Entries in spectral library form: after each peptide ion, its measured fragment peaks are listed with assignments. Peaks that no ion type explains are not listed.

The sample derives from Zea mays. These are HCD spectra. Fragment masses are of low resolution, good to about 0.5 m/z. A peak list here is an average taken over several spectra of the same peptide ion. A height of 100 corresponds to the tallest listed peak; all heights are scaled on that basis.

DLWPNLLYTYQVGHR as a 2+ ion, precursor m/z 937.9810
159.13 (100) W immonium
175.17 (11) y1
201.16 (13) a2
229.15 (7) b2
312.25 (3) y2
369.27 (16) y3
370.23 (5) y3 iso1
415.31 (6) b3
468.37 (9) y4
579.42 (4) y5-NH3
596.42 (12) y5
597.37 (3) y5 iso1
682.48 (4) y11++
731.21 (29) y12++
739.48 (5) b6
759.53 (21) y6
760.53 (7) y6 iso1
824.28 (9) y13++
860.53 (39) y7
861.54 (19) y7 iso1
1005.60 (3) y8-H2O
1006.56 (5) y8-NH3
1023.62 (78) y8
1024.58 (47) y8 iso1
1136.64 (46) y9
1137.68 (33) y9 iso1
1249.77 (15) y10
1363.80 (10) y11
1364.78 (10) y11 iso1
1443.86 (7) y12-NH3
1444.80 (4) y12-NH3 iso1
1460.91 (57) y12
1461.88 (55) y12 iso1
Conf.: firm

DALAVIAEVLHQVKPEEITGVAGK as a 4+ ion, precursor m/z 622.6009
129.17 (25) y1-H2O
147.18 (18) y1
159.01 (58) a2
187.17 (55) b2
204.17 (18) y2
275.16 (24) y3
300.21 (57) b3
371.15 (25) b4
470.33 (16) b5
501.05 (19) y10++
532.43 (20) y6
614.59 (15) y12++
635.77 (47) y18+++
645.40 (17) y7
673.53 (71) y19+++
678.49 (30) y13++
730.40 (56) y21+++
747.06 (63) y14++
774.68 (17) y8
791.69 (16) y23+++
803.40 (41) y15++
853.06 (24) y16++
917.63 (37) y17++
953.33 (100) y18++
1000.58 (65) y10
1001.60 (26) y10 iso1
1009.93 (21) y19++
Conf.: firm

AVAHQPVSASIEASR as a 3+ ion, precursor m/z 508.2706
143.17 (32) a2
171.17 (11) b2
175.16 (25) y1
262.23 (11) y2
333.31 (44) y3
351.30 (11) a4
379.28 (14) b4
444.34 (17) y4-H2O
462.34 (100) y4
463.32 (15) y4 iso1
575.41 (39) y5
576.43 (10) y5 iso1
604.42 (16) b6
662.45 (57) y6
663.48 (11) y6 iso1
703.52 (19) b7
733.51 (25) y7
734.61 (14) y7 iso1
820.52 (81) y8
821.50 (21) y8 iso1
930.57 (21) b10-H2O
1016.65 (11) y10
Conf.: firm